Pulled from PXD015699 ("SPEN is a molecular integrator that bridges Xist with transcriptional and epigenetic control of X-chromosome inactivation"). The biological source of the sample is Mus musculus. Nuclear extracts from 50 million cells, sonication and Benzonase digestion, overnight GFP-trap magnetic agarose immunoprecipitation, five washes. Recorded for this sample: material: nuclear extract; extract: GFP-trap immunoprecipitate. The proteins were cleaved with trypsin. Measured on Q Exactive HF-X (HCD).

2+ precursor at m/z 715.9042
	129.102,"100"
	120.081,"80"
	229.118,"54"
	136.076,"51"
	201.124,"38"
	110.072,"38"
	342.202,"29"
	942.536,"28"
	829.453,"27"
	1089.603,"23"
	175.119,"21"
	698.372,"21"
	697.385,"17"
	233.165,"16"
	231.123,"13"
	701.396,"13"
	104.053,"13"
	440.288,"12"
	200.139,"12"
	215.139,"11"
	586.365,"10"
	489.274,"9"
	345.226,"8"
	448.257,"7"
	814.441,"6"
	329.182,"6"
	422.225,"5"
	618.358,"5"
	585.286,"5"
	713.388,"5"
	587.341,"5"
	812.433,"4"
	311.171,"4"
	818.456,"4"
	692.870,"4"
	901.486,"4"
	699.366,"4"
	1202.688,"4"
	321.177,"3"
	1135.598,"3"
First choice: DLLFLQDQLGLR (prob. 99%)
Chemical formula: C65H107N17O19; Calculated monoisotopic mass: 1429.7929 Da; Precursor error: +0.7 ppm; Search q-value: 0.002; Protein match: HAUS augmin-like complex subunit 5 (Haus5, Q9D786); Residues: 521-532; Organism: Mus musculus; Measured neutral mass: 1429.794 Da; Specificity: one end was not made by the enzyme; Order not fixed by the main ion series: D1-L2, Q8-L9, G10-L11
Peak labels: 120.08 (F immonium); 175.12 (y1); 201.12 (a2); 229.12 (b2); 342.20 (b3); 345.23 (y3); 489.27 (b4); 586.37 (y5); 701.40 (y6); 713.39 (b6-NH3); 812.43 (y7-NH3); 829.45 (y7); 942.54 (y8); 1089.60 (y9); 1202.69 (y10)